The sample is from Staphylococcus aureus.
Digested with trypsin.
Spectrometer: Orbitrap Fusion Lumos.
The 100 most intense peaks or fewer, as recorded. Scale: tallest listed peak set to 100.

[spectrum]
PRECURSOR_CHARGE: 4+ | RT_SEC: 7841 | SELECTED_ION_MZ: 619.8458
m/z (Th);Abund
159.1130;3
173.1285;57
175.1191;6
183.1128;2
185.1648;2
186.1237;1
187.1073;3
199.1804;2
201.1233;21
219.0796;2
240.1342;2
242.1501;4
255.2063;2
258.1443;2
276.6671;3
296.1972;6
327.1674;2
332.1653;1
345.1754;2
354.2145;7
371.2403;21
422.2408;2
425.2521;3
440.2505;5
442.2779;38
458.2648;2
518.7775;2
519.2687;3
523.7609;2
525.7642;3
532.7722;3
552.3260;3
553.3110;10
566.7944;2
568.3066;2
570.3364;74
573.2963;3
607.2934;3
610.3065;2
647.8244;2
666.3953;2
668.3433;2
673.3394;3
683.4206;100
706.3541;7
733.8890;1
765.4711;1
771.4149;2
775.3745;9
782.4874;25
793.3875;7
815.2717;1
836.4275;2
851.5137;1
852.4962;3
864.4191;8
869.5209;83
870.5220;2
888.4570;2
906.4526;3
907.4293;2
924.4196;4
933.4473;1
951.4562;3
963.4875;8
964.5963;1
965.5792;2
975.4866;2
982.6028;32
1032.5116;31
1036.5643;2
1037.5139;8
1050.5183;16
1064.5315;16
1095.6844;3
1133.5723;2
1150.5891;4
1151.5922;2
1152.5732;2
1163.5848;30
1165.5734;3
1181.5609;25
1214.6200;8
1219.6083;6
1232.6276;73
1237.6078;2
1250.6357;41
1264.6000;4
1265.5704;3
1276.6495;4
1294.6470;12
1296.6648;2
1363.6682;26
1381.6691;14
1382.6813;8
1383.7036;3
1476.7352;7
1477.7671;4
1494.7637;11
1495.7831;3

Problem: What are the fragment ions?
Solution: 683.4206 (y6+), 869.5209 (y8+), 570.3364 (y5+), 1232.6276 (b13-H2O+), 173.1285 (a2+), 1250.6357 (b13+), 442.2779 (y4+), 982.6028 (y9+), 1363.6682 (b14-H2O+), 782.4874 (y7+), 201.1233 (b2+), 371.2403 (y3+), 1064.5315 (b11+), 1381.6691 (b14+), 1494.7637 (b15+), 553.3110 (y5-NH3+), 1382.6813 (b14+ 13C), 354.2145 (y3-NH3+), 175.1191 (y1+), 440.2505 (b5-H2O+), 242.1501 (LQ internal), 187.1073 (VS internal), 532.7722 (b11++), 951.4562 (b10+), 159.1130 (VS-CO internal), 425.2521 (y4-NH3+), 573.2963 (b12-H2O++), 852.4962 (y8-NH3+), 1095.6844 (y10+), 258.1443 (b3+), 345.1754 (b4+), 219.0796 (SM internal), 870.5220 (y8+ 13C), 240.1342 (b3-H2O+), 965.5792 (y9-NH3+), 458.2648 (b5+), 666.3953 (y6-NH3+), 327.1674 (b4-H2O+), 183.1128 (b2-H2O+), 523.7609 (b11-H2O++), 332.1653 (SML internal), 933.4473 (b10-H2O+), 851.5137 (y8-H2O+), 964.5963 (y9-H2O+), 186.1237 (y3++)

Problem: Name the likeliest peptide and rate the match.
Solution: {"TVGSLPSHDGLVSMLLSVLQAPVR": "very strong"}

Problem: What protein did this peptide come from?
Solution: Large ribosomal subunit protein uL10 (rplJ, P66048), residues 125 to 148.